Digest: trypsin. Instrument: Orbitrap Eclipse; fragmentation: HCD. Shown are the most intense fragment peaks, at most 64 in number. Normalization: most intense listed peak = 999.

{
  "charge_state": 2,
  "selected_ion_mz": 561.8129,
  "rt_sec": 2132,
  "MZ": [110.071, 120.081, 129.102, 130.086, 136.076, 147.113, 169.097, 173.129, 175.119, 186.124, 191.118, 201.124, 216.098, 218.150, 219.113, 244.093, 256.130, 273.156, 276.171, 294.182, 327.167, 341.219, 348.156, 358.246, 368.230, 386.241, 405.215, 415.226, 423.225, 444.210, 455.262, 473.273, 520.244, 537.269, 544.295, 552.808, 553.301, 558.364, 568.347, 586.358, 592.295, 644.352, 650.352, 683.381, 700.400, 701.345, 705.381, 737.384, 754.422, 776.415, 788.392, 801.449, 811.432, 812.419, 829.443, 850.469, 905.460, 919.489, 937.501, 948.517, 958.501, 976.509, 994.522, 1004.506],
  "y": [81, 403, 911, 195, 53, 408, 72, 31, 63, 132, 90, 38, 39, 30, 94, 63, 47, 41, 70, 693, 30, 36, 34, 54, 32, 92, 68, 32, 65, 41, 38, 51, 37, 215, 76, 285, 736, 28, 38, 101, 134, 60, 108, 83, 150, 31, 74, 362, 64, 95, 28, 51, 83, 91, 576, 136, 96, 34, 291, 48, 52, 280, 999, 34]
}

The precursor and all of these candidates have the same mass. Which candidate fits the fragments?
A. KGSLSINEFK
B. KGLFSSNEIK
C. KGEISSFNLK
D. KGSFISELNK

Answer: A

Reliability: confident, 99%
Peaks accounted for: 120.081 Imm-F | 129.102 y1-H2O | 130.086 y1-NH3 | 147.113 y1 | 169.097 b2-NH3 | 173.129 internal SL-CO | 186.124 b2 | 201.124 internal SL | 216.098 internal NE-CO | 244.093 internal NE | 256.130 b3-NH3 | 273.156 b3 | 276.171 y2-H2O | 294.182 y2 | 358.246 a4 | 368.230 b4-H2O | 386.241 b4 | 405.215 y3-H2O | 415.226 b8++ | 423.225 y3 | 444.210 internal SINE | 455.262 b5-H2O | 473.273 b5 | 520.244 y4-NH3 | 537.269 y4 | 552.808 p-H2O++ | 553.301 p-NH3++ | 558.364 a6 | 568.347 b6-H2O | 586.358 b6 | 650.352 y5 | 683.381 b7-NH3 | 700.400 b7 | 737.384 y6 | 801.449 a8 | 811.432 b8-H2O | 812.419 b8-NH3 | 829.443 b8 | 850.469 y7 | 919.489 y8-H2O | 937.501 y8 | 948.517 a9 | 958.501 b9-H2O | 976.509 b9 | 994.522 y9